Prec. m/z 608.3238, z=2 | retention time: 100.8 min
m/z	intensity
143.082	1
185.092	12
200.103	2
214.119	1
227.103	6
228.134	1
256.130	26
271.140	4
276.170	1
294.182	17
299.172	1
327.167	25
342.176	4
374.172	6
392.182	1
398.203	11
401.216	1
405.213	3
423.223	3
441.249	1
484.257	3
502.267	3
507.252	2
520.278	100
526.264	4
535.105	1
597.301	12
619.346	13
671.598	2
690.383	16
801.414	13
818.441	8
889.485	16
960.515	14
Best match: [Acetyl]-AAAAAQAVPEFK
Match probability: 99%
Calculated mass: 1214.6295 Da | Matched intensity: 97% | Bond coverage: 9 of 11 | Precursor neutral mass: 1214.633 Da | Residues whose order the peaks leave open: A1-A2, F11-K12
Peak identities:
143.082,int(AA)
185.092,b2
200.103,int(AQ)
214.119,int(AAA)
227.103,int(PE)
228.134,a3
256.130,b3
271.140,int(AAQ)
276.170,y2-H2O
294.182,y2
299.172,a4
327.167,b4
342.176,int(AAAQ)
374.172,int(PEF)
398.203,b5
401.216,y7-NH3++
405.213,y3-H2O
423.223,y3
502.267,y4-H2O
520.278,y4
526.264,b6
597.301,b7
619.346,y5
690.383,y6
801.414,y7-NH3
818.441,y7
889.485,y8
960.515,y9

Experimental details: Species in the dataset: Homo sapiens and Toxoplasma gondii RH. Sample details: strain: RH AP2XII-1 mAID / AP2XI-2 mAID; material: infected human foreskin fibroblast cells; genotype: AP2XII-1 and AP2XI-2 conditional double knockdown (auxin-inducible degron); treatment: indole-3-acetic acid (AP2 depletion); time: 48 h; medium: DMEM with 10% fetal bovine serum. The proteins were cleaved with trypsin. Acquisition was done on Q Exactive HF.